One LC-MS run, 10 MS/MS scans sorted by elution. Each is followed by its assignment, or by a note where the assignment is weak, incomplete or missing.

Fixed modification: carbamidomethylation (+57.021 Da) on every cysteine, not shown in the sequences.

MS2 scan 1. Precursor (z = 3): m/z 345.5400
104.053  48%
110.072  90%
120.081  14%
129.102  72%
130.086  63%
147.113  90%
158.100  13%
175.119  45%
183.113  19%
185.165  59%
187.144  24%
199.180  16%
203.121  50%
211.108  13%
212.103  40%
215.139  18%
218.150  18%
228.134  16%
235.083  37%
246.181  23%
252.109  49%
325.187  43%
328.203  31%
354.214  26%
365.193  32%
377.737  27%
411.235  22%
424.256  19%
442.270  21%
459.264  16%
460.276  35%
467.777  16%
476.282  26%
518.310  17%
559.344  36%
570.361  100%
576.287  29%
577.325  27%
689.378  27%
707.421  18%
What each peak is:
- y1+, 147.113
- y2+, 246.181
- y5+, 570.361
- y6+, 707.421
- y6++, 354.214
- y7++, 411.235
- y8++, 467.777
- y1-H2O+, 129.102
- y1-NH3+, 130.086
- y8-NH3++, 459.264
- a2+, 185.165
- int. PNI, 325.187
- int. LNH, 365.193
- int. PNIV, 424.256
- immonium H, 110.072
Possible identities:
#1 VLNHPNIVK picked at isotope +1 [probable]
#2 VLN[+0.9840]HPNIVK [outside chance]
A deamidated peptide is hard to tell from a heavier isotope of the unmodified one.

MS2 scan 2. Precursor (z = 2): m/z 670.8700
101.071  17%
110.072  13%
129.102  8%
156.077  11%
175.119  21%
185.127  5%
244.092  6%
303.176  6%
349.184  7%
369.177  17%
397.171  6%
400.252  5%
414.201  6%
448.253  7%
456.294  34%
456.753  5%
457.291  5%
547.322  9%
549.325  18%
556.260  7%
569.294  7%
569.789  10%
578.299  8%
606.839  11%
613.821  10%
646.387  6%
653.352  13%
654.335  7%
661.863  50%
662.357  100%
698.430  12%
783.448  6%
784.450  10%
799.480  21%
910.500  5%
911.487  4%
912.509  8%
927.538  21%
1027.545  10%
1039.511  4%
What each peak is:
- y1+, 175.119
- y4+, 456.294
- y6+, 698.430
- y7+, 799.480
- y8+, 927.538
- y10++, 549.325
- y11++, 606.839
- b2+, 244.092
- b4+, 414.201
- b4-NH3+, 397.171
- a1+, 101.071
- prec-H2O++, 661.863
- prec-NH3++, 662.357
- int. AL, 185.127
Possible identities:
#1 QN[+0.9840]GIQTNKPALR [secure]

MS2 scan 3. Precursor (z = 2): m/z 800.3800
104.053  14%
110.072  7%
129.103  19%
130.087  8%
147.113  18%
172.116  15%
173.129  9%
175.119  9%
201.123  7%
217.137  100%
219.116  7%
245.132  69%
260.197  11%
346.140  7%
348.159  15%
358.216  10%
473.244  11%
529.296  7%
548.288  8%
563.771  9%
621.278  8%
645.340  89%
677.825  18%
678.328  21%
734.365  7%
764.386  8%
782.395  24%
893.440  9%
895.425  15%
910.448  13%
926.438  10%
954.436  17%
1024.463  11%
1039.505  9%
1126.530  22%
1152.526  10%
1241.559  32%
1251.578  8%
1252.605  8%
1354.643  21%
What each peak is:
- y1+, 147.113
- y2+, 260.197
- y4+, 548.288
- y5+, 645.340
- y6+, 782.395
- y8+, 1039.505
- y9+, 1126.530
- y9++, 563.771
- y10+, 1241.559
- y10++, 621.278
- y11+, 1354.643
- y11++, 677.825
- y12++, 734.365
- b2+, 245.132
- b3+, 358.216
- b4+, 473.244
- b8+, 954.436
- y1-H2O+, 129.103
- y1-NH3+, 130.087
- a2+, 217.137
- a8+, 926.438
- immonium M, 104.053
- immonium H, 110.072
- y11++ isotope, 678.328
Possible identities:
#1 MLLDSEQHPCQLK picked at isotope +1 [probable]

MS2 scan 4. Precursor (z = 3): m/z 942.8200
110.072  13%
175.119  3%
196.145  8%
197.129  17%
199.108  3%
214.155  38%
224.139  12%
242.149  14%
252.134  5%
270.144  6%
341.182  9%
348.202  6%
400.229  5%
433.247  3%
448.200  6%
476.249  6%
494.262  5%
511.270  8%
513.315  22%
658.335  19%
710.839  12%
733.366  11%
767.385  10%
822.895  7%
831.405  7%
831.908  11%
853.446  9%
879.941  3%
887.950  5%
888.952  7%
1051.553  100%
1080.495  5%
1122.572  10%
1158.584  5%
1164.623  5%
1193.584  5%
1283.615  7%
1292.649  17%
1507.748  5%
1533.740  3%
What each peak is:
- y1+, 175.119
- y3+, 400.229
- y4+, 513.315
- y7+, 853.446
- y9+, 1051.553
- y10+, 1164.623
- y20++, 1122.572
- y22++, 1193.584
- y24++, 1292.649
- b2+, 242.149
- b16++, 831.405
- b17++, 887.950
- b2-H2O+, 224.139
- b5-NH3+, 494.262
- b15-NH3+, 1507.748
- b16-NH3++, 822.895
- a2+, 214.155
- int. PT, 199.108
- int. PTA-H2O, 252.134
- int. PTA, 270.144
- int. PDK, 341.182
- int. HIP, 348.202
- immonium H, 110.072
- b16++ isotope, 831.908
Possible identities:
#1 QLPTAAPDKTEVTGDHIPTPQDLPQR picked at isotope +1 [probable]

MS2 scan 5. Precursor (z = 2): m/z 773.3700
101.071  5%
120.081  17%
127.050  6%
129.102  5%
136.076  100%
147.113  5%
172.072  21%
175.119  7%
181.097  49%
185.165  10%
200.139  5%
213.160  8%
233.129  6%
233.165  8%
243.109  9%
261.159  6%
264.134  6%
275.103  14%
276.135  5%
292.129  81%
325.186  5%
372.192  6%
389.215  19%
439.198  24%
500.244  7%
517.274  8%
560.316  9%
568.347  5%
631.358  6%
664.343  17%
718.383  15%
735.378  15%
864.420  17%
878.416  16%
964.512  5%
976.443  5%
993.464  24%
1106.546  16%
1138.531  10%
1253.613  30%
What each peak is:
- y1+, 147.113
- y3+, 389.215
- y4+, 517.274
- y5+, 664.343
- y6+, 735.378
- y7+, 864.420
- y8+, 993.464
- y9+, 1106.546
- y10+, 1253.613
- b2+, 292.129
- b3+, 439.198
- y1-H2O+, 129.102
- y3-NH3+, 372.192
- y4-NH3+, 500.244
- y8-NH3+, 976.443
- b2-NH3+, 275.103
- a2+, 264.134
- int. FI-CO, 233.165
- int. QN, 243.109
- int. FI, 261.159
- int. QF, 276.135
- immonium Q, 101.071
- immonium F, 120.081
- immonium Y, 136.076
Possible identities:
#1 YQFIEEAFQNQK picked at isotope +1 [probable]

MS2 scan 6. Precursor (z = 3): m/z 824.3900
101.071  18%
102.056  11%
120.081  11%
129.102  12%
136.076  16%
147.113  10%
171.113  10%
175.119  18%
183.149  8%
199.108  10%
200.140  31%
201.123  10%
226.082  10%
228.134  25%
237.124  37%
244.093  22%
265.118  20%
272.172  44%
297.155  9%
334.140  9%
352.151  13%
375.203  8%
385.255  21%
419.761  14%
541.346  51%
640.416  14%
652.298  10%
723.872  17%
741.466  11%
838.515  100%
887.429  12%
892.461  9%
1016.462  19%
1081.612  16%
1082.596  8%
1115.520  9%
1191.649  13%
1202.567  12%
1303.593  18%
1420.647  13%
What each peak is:
- y1+, 175.119
- y2+, 272.172
- y3+, 385.255
- y5+, 541.346
- y6+, 640.416
- y7+, 741.466
- y8+, 838.515
- y8++, 419.761
- y10+, 1081.612
- b2+, 265.118
- b3+, 352.151
- b3-H2O+, 334.140
- a2+, 237.124
- int. PT-CO, 171.113
- int. PT, 199.108
- int. TV, 201.123
- int. EN-H2O, 226.082
- int. EN, 244.093
- immonium Q, 101.071
- immonium E, 102.056
- immonium Y, 136.076
Possible identities:
#1 TYSMGGAYTAEQENEPTVGVIPR picked at isotope +1 [probable]

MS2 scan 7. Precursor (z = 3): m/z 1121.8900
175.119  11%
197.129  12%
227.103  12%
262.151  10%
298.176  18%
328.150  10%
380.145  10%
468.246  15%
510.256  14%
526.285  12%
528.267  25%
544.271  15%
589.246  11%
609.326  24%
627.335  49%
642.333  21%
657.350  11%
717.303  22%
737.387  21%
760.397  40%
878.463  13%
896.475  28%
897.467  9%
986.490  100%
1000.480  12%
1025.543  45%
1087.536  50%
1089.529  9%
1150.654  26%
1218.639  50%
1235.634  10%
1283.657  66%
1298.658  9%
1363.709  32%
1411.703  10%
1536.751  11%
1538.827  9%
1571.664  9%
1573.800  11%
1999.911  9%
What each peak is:
- y1+, 175.119
- y7+, 760.397
- y9+, 986.490
- y10+, 1087.536
- y10++, 544.271
- y12+, 1283.657
- y12++, 642.333
- y19++, 1000.480
- b3+, 328.150
- b5+, 528.267
- b6+, 627.335
- b9+, 896.475
- b13+, 1363.709
- b5-H2O+, 510.256
- b6-H2O+, 609.326
- b9-H2O+, 878.463
- int. VP, 197.129
- int. PE, 227.103
- int. VPT, 298.176
- int. PELQ, 468.246
- int. PETVV, 526.285
- int. PSTSTD, 589.246
Possible identities:
#1 TPETVVPTAPELQPSTSTDQPVTPEPTSQATR picked at isotope +1 [probable]

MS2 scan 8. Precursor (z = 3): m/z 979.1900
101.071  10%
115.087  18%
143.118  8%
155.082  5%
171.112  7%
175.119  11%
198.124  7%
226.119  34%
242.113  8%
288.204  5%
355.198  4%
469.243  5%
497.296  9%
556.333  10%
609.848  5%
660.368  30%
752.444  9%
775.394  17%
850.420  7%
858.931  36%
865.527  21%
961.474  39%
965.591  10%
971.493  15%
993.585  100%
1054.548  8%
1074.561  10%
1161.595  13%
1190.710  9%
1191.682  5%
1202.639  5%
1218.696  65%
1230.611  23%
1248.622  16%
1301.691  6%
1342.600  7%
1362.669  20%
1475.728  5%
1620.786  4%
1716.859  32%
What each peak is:
- y1+, 175.119
- y2+, 288.204
- y6+, 660.368
- y7+, 775.394
- y8+, 961.474
- y9+, 1074.561
- y10+, 1161.595
- y11+, 1248.622
- y12+, 1362.669
- y16+, 1716.859
- y16++, 858.931
- y18++, 971.493
- b2+, 171.112
- b7+, 752.444
- b8+, 865.527
- b9+, 993.585
- b9++, 497.296
- b11+, 1218.696
- b11++, 609.848
- y11-H2O+, 1230.611
- y16-NH3++, 850.420
- a2+, 143.118
- a9+, 965.591
- a11+, 1190.710
- int. PG, 155.082
- int. QP-CO, 198.124
- int. QP, 226.119
- int. PGS, 242.113
- int. PGSL, 355.198
- int. PGSLN, 469.243
- immonium Q, 101.071
Possible identities:
#1 AVQTRPVLQPQPGSLNSSIWDGSEVLR picked at isotope +1 [probable]

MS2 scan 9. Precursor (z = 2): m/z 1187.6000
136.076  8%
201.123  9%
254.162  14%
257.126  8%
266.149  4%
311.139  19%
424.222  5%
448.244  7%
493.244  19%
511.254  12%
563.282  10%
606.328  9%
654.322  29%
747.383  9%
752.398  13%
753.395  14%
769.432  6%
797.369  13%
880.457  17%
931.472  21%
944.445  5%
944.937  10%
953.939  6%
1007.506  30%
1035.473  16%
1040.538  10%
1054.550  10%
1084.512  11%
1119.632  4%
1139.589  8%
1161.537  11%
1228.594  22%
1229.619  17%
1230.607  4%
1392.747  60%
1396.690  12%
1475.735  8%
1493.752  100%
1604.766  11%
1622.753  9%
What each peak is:
- y4+, 448.244
- y9+, 931.472
- y12+, 1228.594
- y14+, 1396.690
- y15+, 1493.752
- y15++, 747.383
- b2+, 311.139
- b3+, 424.222
- b4+, 511.254
- b6+, 752.398
- b7+, 880.457
- y15-H2O+, 1475.735
- y16-NH3+, 1604.766
- b4-H2O+, 493.244
- b5-H2O+, 606.328
- int. IS, 201.123
- int. QQ, 257.126
- int. PPA, 266.149
- int. PPAPAE, 563.282
- immonium Y, 136.076
- b6+ isotope, 753.395
Possible identities:
#1 YFISLQQPPAPAEPESAVDVSK picked at isotope +1 [probable]

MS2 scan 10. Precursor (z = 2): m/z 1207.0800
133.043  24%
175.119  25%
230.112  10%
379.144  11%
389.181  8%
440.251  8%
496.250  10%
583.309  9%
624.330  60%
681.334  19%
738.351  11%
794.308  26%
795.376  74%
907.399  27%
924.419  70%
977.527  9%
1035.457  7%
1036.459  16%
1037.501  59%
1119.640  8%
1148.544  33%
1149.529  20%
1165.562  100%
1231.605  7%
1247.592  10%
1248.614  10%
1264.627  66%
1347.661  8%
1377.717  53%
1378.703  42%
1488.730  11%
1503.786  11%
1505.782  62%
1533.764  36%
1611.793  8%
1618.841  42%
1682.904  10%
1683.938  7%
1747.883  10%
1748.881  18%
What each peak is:
- y1+, 175.119
- y4+, 496.250
- y7+, 681.334
- y8+, 738.351
- y9+, 795.376
- y10+, 924.419
- y11+, 1037.501
- y12+, 1165.562
- y13+, 1264.627
- y14+, 1377.717
- y15+, 1505.782
- y16+, 1618.841
- y17+, 1747.883
- b3+, 379.144
- b7+, 794.308
- b8+, 907.399
- b9+, 1035.457
- b10+, 1148.544
- b11+, 1247.592
- b13+, 1488.730
- int. AGT, 230.112
- immonium C(cam), 133.043
- b9+ isotope, 1036.459
- y17+ isotope, 1748.881
Possible identities:
#1 AFCTGQELQLVQLEGGGGAGTYR picked at isotope +1 [favoured]
#2 AFCTGQELQ[+0.9840]LVQLEGGGGAGTYR [outside chance]

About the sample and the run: Derived from Homo sapiens. Clinical breast cancer samples from patients without and with lymph node involvement were profiled by quantitative proteomics to compare primary tumors, lymph node metastases and healthy breast tissue. Each sample was spiked with a super-SILAC mix of breast cancer cell lines as an internal standard. A separate validation cohort and single-shot runs were also measured, along with runs of cell lines. Sample conditions: strain: MCF7; material: cell line. Cleaved with trypsin. Method used for fragmentation: HCD.